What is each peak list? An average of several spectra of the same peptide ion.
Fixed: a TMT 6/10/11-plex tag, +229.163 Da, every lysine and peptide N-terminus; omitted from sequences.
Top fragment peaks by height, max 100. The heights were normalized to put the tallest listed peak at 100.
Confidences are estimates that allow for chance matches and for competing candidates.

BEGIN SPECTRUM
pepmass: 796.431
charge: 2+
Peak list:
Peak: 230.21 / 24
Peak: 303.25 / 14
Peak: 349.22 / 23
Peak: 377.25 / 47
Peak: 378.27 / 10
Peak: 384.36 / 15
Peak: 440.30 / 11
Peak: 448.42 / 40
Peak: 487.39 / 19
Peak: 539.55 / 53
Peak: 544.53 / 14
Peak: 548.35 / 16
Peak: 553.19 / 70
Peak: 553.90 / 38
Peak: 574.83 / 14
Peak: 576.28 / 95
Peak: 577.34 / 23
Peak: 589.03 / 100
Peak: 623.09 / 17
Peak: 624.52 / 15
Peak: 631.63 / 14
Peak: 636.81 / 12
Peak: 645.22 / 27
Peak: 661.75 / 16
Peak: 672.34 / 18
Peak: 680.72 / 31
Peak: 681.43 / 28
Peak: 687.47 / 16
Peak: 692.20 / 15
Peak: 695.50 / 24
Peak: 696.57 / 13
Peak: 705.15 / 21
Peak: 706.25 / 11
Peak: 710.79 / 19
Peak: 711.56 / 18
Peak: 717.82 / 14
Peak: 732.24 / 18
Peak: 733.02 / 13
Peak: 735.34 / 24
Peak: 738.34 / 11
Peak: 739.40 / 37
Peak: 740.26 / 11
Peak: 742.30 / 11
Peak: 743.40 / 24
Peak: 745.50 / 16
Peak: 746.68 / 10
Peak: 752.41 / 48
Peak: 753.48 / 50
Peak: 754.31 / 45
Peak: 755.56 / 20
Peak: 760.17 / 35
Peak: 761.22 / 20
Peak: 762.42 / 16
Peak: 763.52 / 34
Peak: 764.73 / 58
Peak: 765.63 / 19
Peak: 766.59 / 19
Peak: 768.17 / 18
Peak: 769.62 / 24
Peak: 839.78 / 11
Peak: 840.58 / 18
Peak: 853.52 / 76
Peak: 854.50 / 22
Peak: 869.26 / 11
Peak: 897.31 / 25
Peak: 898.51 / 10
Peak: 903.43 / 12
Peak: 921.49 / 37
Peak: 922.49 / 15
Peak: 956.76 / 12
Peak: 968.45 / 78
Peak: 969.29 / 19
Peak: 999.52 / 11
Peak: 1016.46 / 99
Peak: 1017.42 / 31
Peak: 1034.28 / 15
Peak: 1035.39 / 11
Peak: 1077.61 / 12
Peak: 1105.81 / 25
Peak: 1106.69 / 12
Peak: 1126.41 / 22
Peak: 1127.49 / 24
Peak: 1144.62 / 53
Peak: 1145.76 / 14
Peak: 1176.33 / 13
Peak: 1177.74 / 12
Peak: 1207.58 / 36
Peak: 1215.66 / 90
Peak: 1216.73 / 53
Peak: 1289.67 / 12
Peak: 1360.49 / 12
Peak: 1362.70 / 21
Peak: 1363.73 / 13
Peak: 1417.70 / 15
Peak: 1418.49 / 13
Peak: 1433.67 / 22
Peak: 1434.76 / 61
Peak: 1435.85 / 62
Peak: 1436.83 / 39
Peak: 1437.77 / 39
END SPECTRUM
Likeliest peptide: FAQYTGAHAIAGR (0.99)
Elemental formula: C69[13C]4H111N20[15N]O19
Intensity explained: 42%
Bonds covered: 11 of 12
Stretches of unproven order: A11-G12
Identified fragments: {"303.25": "y_3", "349.22": "a_1", "377.25": "b_1", "378.27": "b_1 M+1", "448.42": "b_2", "487.39": "y_5", "548.35": "a_3", "576.28": "b_3", "577.34": "b_3 M+1", "589.03": "b_9++", "624.52": "y_6", "695.50": "y_7", "696.57": "y_7 M+1", "739.40": "b_4", "740.26": "b_4 M+1", "752.41": "y_8", "840.58": "b_5", "853.52": "y_9", "854.50": "y_9 M+1", "968.45": "b_7", "969.29": "b_7 M+1", "999.52": "y_10-NH3", "1016.46": "y_10", "1017.42": "y_10 M+1", "1077.61": "a_8", "1144.62": "y_11", "1145.76": "y_11 M+1", "1215.66": "y_12", "1216.73": "y_12 M+1", "1289.67": "b_10", "1417.70": "b_12"}

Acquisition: Species of origin: Zea mays. The technique used to fragment the peptides was CID. Expect fragment mass errors of up to 0.5 m/z.